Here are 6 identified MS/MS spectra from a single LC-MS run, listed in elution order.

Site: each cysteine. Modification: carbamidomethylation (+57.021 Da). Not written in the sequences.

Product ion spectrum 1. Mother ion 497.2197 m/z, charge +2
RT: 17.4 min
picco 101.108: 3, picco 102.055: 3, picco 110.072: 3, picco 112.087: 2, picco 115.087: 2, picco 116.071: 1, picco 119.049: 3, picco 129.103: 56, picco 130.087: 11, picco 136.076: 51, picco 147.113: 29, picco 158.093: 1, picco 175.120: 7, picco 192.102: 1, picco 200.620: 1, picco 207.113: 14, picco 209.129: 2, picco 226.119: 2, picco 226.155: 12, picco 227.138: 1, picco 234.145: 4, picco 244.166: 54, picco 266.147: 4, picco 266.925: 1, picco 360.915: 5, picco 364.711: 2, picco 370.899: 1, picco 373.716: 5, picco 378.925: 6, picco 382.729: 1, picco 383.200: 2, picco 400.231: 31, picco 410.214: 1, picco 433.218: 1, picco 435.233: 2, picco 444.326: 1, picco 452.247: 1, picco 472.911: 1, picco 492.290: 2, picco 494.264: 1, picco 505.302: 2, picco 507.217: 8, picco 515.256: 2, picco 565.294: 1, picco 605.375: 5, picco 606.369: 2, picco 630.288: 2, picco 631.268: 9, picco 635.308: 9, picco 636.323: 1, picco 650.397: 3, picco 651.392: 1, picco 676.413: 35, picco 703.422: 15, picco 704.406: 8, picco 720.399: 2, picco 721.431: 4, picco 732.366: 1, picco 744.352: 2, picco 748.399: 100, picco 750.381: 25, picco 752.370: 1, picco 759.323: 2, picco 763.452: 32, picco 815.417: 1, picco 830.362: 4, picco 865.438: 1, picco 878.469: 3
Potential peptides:
1. YAEDDPQR | high, 99%
Formula: C41H60N12O17 | Explained intensity: 20% | Source protein: AMP-dependent synthetase/ligase domain-containing protein (HMPREF9195_01457, A0AA87NRE3) | Residues: 6-13
Ion assignments: y1+ at 175.120, y3+ at 400.231, y4+ at 515.256, y5+ at 630.288, y6+ at 759.323, y7+ at 830.362, y1-NH3+ at 158.093, y3-NH3+ at 383.200, a2+ at 207.113, imm(E) at 102.055, imm(R-NH3) at 112.087, imm(Y) at 136.076

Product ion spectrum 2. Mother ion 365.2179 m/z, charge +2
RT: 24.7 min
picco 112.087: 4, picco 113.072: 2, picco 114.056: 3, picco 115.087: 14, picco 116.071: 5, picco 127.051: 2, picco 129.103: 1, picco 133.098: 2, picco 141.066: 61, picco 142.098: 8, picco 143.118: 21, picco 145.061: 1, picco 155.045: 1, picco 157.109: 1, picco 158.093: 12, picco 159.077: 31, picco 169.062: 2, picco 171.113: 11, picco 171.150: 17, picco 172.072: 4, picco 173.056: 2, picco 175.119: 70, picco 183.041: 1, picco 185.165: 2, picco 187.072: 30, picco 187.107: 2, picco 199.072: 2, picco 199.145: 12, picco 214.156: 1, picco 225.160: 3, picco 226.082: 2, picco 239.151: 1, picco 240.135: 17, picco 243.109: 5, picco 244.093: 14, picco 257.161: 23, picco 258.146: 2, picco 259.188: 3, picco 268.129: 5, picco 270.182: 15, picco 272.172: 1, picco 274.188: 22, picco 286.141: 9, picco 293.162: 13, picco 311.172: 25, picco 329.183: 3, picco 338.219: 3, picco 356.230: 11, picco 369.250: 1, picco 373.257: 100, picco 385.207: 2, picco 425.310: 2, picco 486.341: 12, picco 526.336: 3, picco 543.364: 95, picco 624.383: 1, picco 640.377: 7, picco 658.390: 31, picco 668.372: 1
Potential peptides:
1. ADGIVVR | high, 99%
Formula: C31H56N10O10 | Explained intensity: 74% | Source protein: 4-hydroxybutyryl-CoA dehydratase/vinylacetyl-CoA-Delta-isomerase (HMPREF9195_01869, A0AA87NQI7) | Residues: 178-184
Ion assignments: y1+ at 175.119, y2+ at 274.188, y3+ at 373.257, y4+ at 486.341, y5+ at 543.364, y6+ at 658.390, b2+ at 187.072, b3+ at 244.093, y1-H2O+ at 157.109, y1-NH3+ at 158.093, y2-NH3+ at 257.161, y3-NH3+ at 356.230, y5-NH3+ at 526.336, y6-H2O+ at 640.377, b2-H2O+ at 169.062, b3-H2O+ at 226.082, a2+ at 159.077, GI-CO internal at 143.118, DG-CO internal at 145.061, GI internal at 171.113, VV-CO internal at 171.150, DG internal at 173.056, VV internal at 199.145, GIV internal at 270.182, DGI internal at 286.141, GIVV internal at 369.250, DGIV internal at 385.207, imm(R-NH3) at 112.087

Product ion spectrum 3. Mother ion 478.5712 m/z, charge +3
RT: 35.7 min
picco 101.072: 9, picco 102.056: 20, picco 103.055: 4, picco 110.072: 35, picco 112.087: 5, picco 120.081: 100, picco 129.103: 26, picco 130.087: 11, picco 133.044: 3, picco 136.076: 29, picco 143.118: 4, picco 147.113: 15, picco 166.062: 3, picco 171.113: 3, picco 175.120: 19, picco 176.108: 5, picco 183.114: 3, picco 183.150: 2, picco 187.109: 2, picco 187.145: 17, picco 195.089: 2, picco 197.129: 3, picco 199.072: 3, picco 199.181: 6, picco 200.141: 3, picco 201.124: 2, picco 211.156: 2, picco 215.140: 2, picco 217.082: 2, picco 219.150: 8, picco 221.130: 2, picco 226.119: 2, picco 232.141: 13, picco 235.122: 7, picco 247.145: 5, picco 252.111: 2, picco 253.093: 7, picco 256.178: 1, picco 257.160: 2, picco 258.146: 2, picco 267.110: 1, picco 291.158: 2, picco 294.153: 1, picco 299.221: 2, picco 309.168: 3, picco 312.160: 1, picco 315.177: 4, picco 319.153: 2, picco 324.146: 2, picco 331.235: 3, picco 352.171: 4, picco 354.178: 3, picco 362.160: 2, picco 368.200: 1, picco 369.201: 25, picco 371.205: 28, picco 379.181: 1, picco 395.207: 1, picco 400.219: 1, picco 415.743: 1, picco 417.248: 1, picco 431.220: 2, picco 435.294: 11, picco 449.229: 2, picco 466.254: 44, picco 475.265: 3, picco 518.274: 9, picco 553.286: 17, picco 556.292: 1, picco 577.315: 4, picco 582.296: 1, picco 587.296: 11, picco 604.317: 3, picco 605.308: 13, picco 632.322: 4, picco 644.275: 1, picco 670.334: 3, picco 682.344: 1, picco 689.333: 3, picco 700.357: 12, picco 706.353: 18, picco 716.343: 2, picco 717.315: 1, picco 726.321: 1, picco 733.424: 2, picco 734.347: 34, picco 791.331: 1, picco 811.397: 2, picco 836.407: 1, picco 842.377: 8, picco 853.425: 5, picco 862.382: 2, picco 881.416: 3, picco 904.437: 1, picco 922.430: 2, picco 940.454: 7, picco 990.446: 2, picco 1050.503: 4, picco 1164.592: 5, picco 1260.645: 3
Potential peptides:
1. RVDFSEFSPHGR | high, 99%
Formula: C63H92N20O19 | Explained intensity: 61% | Source protein: DNA gyrase subunit A (gyrA, A0AA87NPH2) | Residues: 725-736
Ion assignments: y1+ at 175.120, y2+ at 232.141, y3+ at 369.201, y4+ at 466.254, y5+ at 553.286, y6+ at 700.357, b2+ at 256.178, b3+ at 371.205, b4+ at 518.274, b5+ at 605.308, b6+ at 734.347, b7+ at 881.416, y3-NH3+ at 352.171, y4-NH3+ at 449.229, y6-H2O+ at 682.344, b3-NH3+ at 354.178, b5-H2O+ at 587.296, b5-H2O++ at 294.153, b6-H2O+ at 716.343, a5+ at 577.315, a6+ at 706.353, a7+ at 853.425, HG internal at 195.089, SE-H2O internal at 199.072, SE internal at 217.082, PH internal at 235.122, imm(E) at 102.056, imm(H) at 110.072, imm(R-NH3) at 112.087, imm(F) at 120.081

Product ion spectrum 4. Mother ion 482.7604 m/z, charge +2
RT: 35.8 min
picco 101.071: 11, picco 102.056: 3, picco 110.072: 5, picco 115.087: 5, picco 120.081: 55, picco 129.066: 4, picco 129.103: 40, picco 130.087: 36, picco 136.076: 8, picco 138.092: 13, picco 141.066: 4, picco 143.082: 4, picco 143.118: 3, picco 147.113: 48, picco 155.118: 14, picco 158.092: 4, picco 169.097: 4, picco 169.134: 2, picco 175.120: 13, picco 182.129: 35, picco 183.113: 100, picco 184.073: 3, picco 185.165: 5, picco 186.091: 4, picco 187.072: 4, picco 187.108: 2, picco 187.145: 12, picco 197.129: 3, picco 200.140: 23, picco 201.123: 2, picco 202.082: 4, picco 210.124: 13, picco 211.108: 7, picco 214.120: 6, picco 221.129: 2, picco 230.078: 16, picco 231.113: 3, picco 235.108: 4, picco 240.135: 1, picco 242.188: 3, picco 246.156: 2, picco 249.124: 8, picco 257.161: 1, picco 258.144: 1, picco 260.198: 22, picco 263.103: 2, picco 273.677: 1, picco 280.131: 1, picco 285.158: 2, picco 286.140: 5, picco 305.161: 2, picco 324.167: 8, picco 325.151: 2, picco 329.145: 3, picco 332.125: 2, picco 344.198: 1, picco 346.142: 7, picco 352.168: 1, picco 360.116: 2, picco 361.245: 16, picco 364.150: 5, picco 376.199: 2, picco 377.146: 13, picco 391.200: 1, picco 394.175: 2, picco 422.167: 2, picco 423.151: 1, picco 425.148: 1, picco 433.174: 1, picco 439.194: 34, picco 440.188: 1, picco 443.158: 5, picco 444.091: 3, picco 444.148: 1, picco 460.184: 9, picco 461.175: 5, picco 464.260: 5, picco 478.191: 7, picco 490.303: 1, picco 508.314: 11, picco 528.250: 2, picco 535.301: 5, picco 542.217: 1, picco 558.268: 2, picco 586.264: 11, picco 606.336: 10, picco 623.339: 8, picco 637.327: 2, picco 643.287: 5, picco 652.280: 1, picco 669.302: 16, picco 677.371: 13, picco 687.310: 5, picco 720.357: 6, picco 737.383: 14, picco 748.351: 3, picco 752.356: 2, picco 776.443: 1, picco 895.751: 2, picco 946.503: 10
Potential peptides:
1. QVNDFTLK | high, 99%
Formula: C43H69N11O14 | Explained intensity: 48% | Source protein: 6-bladed beta-propeller (HMPREF9195_01693, A0AA87TE89) | Residues: 454-461
Ion assignments: y1+ at 147.113, y2+ at 260.198, y3+ at 361.245, y4+ at 508.314, y5+ at 623.339, y6+ at 737.383, y1-H2O+ at 129.103, y1-NH3+ at 130.087, y2-H2O+ at 242.188, y4-H2O+ at 490.303, y6-NH3+ at 720.357, b2-H2O+ at 210.124, b2-NH3+ at 211.108, b3-H2O+ at 324.167, b3-NH3+ at 325.151, b4-H2O+ at 439.194, b5-H2O+ at 586.264, b6-H2O+ at 687.310, a1+ at 101.071, a2+ at 200.140, VND internal at 329.145, DFT-H2O internal at 346.142, DFT internal at 364.150, NDF internal at 377.146, NDFT internal at 478.191, imm(F) at 120.081
Likely interfering peptide: ADVAAAAAFR, charge 2, m/z 481.76; its peaks: y1+ at 175.120, b2+ at 187.072, b3+ at 286.140, y4+ at 464.260, y5+ at 535.301, y6+ at 606.336, y7+ at 677.371, y8+ at 776.443

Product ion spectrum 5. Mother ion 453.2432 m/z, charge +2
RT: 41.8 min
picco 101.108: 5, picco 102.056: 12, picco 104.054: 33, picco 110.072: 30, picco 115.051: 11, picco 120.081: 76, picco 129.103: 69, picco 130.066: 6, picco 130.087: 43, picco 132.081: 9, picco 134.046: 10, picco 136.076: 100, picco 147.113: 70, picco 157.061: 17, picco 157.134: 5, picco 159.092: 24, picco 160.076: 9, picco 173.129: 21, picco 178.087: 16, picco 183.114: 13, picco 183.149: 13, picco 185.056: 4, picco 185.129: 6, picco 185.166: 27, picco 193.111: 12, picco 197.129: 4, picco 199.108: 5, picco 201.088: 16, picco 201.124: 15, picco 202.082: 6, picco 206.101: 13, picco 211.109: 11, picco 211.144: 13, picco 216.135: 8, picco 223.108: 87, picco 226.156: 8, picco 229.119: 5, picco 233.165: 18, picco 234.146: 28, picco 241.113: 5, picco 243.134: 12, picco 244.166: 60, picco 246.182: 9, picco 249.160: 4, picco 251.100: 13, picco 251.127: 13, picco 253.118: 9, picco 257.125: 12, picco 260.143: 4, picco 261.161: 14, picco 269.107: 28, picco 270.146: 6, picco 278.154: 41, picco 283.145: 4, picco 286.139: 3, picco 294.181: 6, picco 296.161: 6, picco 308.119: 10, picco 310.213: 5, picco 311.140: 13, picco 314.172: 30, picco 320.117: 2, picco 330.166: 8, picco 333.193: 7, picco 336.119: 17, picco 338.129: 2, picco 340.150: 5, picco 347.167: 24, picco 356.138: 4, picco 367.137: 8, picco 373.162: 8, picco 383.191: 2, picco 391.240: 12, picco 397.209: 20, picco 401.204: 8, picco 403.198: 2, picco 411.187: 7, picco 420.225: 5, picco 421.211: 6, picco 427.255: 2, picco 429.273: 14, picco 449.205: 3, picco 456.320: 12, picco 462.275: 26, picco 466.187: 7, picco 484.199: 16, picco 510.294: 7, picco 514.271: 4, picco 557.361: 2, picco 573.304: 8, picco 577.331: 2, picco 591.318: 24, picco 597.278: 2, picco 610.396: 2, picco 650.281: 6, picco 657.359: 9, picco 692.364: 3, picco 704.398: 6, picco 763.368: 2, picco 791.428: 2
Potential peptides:
1. NSLEALMK | high, 99%
Formula: C38H68N10O13S | Explained intensity: 25% | Source protein: Uncharacterized protein (HMPREF9195_01478, A0AA87NQQ0) | Residues: 480-487
Ion assignments: y1+ at 147.113, y2+ at 278.154, y3+ at 391.240, y4+ at 462.275, y5+ at 591.318, y5++ at 296.161, y6+ at 704.398, y7+ at 791.428, b2+ at 202.082, y1-H2O+ at 129.103, y1-NH3+ at 130.087, y2-H2O+ at 260.143, y5-H2O+ at 573.304, b2-NH3+ at 185.056, imm(K) at 101.108, imm(E) at 102.056, imm(M) at 104.054

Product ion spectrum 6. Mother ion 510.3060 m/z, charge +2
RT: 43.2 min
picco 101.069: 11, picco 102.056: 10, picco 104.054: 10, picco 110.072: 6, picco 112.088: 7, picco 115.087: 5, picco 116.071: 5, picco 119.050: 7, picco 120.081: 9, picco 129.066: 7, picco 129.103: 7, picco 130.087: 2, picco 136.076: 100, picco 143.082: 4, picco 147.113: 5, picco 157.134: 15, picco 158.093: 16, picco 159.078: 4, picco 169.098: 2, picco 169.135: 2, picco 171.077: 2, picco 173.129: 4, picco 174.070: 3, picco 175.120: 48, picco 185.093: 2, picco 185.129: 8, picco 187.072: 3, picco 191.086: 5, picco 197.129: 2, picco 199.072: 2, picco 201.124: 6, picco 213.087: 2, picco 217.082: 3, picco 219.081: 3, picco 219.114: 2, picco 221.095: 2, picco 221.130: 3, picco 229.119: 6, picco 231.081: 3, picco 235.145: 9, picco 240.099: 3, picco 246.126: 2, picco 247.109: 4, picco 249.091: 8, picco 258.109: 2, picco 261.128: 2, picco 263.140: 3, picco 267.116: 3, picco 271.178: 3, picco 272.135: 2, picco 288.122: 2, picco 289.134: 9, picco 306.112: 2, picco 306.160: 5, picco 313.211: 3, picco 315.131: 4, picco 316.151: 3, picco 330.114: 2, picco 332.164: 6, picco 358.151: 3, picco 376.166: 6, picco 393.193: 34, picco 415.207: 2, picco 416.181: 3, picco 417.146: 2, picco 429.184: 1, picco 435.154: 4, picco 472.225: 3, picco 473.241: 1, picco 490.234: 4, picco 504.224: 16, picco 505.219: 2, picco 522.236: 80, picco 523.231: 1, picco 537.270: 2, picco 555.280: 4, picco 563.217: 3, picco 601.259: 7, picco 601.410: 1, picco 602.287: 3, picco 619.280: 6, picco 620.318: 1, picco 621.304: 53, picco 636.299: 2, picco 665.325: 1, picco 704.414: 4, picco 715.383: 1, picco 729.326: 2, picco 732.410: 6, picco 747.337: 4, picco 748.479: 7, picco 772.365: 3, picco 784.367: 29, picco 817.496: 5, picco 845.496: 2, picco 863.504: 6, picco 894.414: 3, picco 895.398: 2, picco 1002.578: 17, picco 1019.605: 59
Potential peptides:
1. RDFVTLLR | fairly high, 90%
Formula: C46H78N14O12 | Explained intensity: 22% | Source protein: EF-hand domain-containing protein (HMPREF9195_01865, A0AA87NL08) | Residues: 394-401
Ion assignments: y1+ at 175.120, y5+ at 601.410, y6+ at 748.479, y7+ at 863.504, b2+ at 272.135, b6+ at 732.410, b7+ at 845.496, y1-NH3+ at 158.093, y2-NH3+ at 271.178, b6-NH3+ at 715.383, a6+ at 704.414, a7+ at 817.496, parent+ at 1019.605, imm(R-NH3) at 112.088, imm(F) at 120.081
Likely interfering peptide: ALM[+15.9949]TGEQYVESMR, charge 3, m/z 510.90; its peaks: b2+ at 185.129, y2+ at 306.160, b3+ at 332.164, y3+ at 393.193, b5+ at 490.234, y4+ at 522.236, b6+ at 619.280, y5+ at 621.304, b7+ at 747.337, y6+ at 784.367

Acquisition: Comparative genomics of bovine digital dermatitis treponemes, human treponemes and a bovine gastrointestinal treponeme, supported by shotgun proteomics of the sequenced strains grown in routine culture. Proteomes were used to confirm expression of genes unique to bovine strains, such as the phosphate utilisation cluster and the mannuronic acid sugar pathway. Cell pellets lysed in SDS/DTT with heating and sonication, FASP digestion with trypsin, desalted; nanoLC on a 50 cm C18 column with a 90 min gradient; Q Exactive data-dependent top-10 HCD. Conditions of this sample: material: cell pellet. Cleaved with trypsin. Spectra were acquired on Q Exactive.